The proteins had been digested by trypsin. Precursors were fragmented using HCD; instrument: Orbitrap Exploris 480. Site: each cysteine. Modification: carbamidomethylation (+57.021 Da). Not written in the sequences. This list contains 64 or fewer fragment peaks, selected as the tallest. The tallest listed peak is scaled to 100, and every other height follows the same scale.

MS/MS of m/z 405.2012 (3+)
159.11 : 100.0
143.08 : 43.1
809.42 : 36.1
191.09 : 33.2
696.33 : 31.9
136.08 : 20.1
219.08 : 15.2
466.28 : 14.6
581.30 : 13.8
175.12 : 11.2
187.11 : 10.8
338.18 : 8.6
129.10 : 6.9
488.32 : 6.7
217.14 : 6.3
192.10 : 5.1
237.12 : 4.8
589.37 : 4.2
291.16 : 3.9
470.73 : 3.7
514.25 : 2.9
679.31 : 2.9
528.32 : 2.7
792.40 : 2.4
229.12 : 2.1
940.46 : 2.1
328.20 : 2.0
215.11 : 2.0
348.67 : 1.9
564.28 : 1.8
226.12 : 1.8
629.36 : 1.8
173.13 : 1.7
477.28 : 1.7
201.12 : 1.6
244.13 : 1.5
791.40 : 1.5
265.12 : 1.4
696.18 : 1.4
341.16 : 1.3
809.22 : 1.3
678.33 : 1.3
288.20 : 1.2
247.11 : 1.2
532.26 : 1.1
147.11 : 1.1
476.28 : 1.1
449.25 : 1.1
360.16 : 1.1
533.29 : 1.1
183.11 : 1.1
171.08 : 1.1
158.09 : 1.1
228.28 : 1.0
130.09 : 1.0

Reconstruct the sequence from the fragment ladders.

The precursor has m/z 405.2012 and charge 3+, which gives a neutral mass of 1212.582 Da.

y ions read from the C-terminal end; the starting point is water plus a proton (19.018):
y1 175.12: +156.10 = R
y2 338.18: +163.06 = Y
y3 466.28: +128.10 = K
y4 581.30: +115.02 = D
y5 696.33: +115.03 = D
y6 809.42: +113.09 = L/I
y7 940.46: +131.04 = M
From the last y ion to the intact peptide (MH+): 273.13 = a gap that may be C(+57.02) + L/I, or S + W (this step gives no order)

These singly charged ions give only part of the sequence: (273.13 Da)MLDDKYR. L is written for L/I.

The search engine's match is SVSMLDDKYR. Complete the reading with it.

273.13: SVS, 273.132 by calculation
Its calculated mass is 1212.581 Da, and the precursor gives 1212.582.

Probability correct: 99%
Annotated peaks:
Y immonium 136.08
y1-NH3+ 158.09
a2+ 159.11
y1+ 175.12
b2+ 187.11
int SM-CO 191.09
int LD-CO 201.12
int SM 219.08
int LD 229.12
int DK 244.13
y4++ 291.16
y2+ 338.18
y5++ 348.67
int MLD 360.16
y3-NH3+ 449.25
y3+ 466.28
y7++ 470.73
y8++ 514.25
y4-NH3+ 564.28
y4+ 581.30
y5-NH3+ 679.31
y5+ 696.33
y6-H2O+ 791.40
y6-NH3+ 792.40
y6+ 809.42
y7+ 940.46